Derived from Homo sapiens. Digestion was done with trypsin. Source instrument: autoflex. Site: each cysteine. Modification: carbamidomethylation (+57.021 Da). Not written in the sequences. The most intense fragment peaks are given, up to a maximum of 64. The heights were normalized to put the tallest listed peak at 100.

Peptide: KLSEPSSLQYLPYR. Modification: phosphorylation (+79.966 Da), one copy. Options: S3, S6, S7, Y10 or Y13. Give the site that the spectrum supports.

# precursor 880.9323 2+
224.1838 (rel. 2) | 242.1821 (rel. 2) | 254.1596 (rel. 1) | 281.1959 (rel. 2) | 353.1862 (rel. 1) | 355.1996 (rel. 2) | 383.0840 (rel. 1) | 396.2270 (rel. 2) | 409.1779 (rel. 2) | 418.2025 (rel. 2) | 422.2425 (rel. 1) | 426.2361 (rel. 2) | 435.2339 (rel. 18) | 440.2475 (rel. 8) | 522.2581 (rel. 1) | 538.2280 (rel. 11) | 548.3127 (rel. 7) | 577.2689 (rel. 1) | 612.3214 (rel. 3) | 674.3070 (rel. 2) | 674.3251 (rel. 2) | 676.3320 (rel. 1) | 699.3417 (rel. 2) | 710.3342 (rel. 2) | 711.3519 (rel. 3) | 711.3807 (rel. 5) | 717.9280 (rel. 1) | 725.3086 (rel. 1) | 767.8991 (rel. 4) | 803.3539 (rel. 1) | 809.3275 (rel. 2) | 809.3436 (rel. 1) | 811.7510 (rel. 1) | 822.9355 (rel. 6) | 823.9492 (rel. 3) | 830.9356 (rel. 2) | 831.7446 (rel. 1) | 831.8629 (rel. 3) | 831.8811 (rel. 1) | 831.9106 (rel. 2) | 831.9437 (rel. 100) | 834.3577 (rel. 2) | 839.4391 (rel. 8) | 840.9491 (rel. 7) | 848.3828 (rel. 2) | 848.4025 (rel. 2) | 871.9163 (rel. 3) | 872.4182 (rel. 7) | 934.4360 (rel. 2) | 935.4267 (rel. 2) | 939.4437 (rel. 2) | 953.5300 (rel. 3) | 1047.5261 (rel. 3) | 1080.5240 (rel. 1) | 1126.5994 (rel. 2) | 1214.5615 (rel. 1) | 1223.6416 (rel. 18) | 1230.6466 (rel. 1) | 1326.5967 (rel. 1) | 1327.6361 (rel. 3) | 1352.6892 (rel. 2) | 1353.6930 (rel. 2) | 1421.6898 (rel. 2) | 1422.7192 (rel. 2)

The peptide is KLS(ph)EPSSLQYLPYR; the site is S3. The ion evidence from b4 at 538.2280, y10++ at 612.3214 and y10 at 1223.6416 matches a modified S3 and not a modification on S6. ion(s): b4 at 538.2280, y10++ at 612.3214 and y10 at 1223.6416 | fits: S3 | does not fit: S7. What is seen for b4 at 538.2280, y6 at 839.4391 and y10 at 1223.6416 fits S3 and does not fit Y10.

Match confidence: very strong
Interpreted peaks:
  831.9437 precursor-H3PO4++
  1223.6416 y10
  435.2339 y3
  538.2280 b4
  839.4391 y6
  440.2475 b4-H3PO4
  548.3127 y4
  872.4182 precursor-NH3++
  711.3807 y5
  767.8991 y13-H3PO4++
  711.3519 y12-H3PO4++
  612.3214 y10++
  871.9163 precursor-H2O++
  242.1821 b2
  1126.5994 y9
  418.2025 y3-NH3
  1353.6930 y11 M+1
  1352.6892 y11
  409.1779 b3
  1421.6898 y12-H3PO4
  809.3436 b7
  676.3320 internal PSSLQY